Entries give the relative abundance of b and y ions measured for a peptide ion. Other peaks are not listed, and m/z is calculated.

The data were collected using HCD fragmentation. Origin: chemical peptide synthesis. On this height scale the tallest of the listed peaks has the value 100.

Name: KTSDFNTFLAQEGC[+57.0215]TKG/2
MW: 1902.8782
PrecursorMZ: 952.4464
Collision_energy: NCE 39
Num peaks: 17
204.134 70 y2
230.150 100 b2
305.182 30 y3
317.182 7 b3
432.209 30 b4
465.213 30 y4
522.234 52 y5
579.277 19 b5
651.277 26 y6
693.320 15 b6
779.335 11 y7
794.368 11 b7
850.372 33 y8
941.436 15 b8
963.456 15 y9
1054.520 7 b9
1211.573 7 y11

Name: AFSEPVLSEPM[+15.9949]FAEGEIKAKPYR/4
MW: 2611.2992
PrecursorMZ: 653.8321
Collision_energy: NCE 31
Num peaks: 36
175.119 5 y1
219.113 33 b2
306.145 10 b3
381.735 3 y6²⁺
421.235 1 y11³⁺
435.187 4 b4
435.235 23 y3
438.277 10 y7²⁺
502.798 1 y8²⁺
519.269 2 y13³⁺
531.309 14 y9²⁺
532.240 2 b5
551.620 100 y14³⁺
563.330 10 y4
595.830 15 y10²⁺
631.349 25 y11²⁺
634.367 19 y5
661.340 3 y17³⁺
704.883 41 y12²⁺
726.714 24 y19³⁺
744.393 7 b7
762.462 12 y6
778.401 14 y13²⁺
813.403 5 b22³⁺
826.927 89 y14²⁺
831.425 3 b8
891.448 10 y15²⁺
934.964 33 y16²⁺
991.506 27 y17²⁺
1004.589 2 y8
1041.040 3 y18²⁺
1061.610 9 y9
1089.567 4 y19²⁺
1190.653 6 y10
1261.690 4 y11
1408.758 4 y12

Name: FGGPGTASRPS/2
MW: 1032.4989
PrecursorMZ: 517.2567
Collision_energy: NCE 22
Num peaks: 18
106.050 1 y1
203.103 32 y2
205.097 9 b2
262.119 13 b3
359.204 5 y3
386.701 94 y8²⁺
415.212 100 y9²⁺
416.193 11 b5
443.723 15 y10²⁺
446.236 26 y4
464.735 4 b10²⁺
588.278 7 b7
618.321 19 y6
675.342 18 y7
772.395 19 y8
829.416 11 y9
831.411 34 b9
886.438 16 y10

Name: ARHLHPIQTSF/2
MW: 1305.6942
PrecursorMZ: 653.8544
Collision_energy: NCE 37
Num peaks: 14
166.086 20 y1
228.146 8 b2
253.118 12 y2
308.177 34 b5²⁺
356.704 14 b6²⁺
365.204 5 b3
413.246 10 b7²⁺
477.275 14 b8²⁺
478.288 18 b4
482.225 4 y4
615.347 100 b5
692.361 5 y6
712.400 5 b6
825.484 15 b7

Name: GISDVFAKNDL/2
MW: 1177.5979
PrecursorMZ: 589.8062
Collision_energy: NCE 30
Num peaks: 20
132.102 60 y1
171.113 84 b2
247.129 9 y2
258.145 23 b3
361.172 10 y3
373.172 35 b4
403.724 4 y7²⁺
472.240 24 b5
489.267 63 y4
524.259 3 b10²⁺
560.304 63 y5
619.309 4 b6
690.346 22 b7
707.372 100 y6
806.441 26 y7
818.441 5 b8
921.468 13 y8
932.484 4 b9
1008.500 47 y9
1047.510 11 b10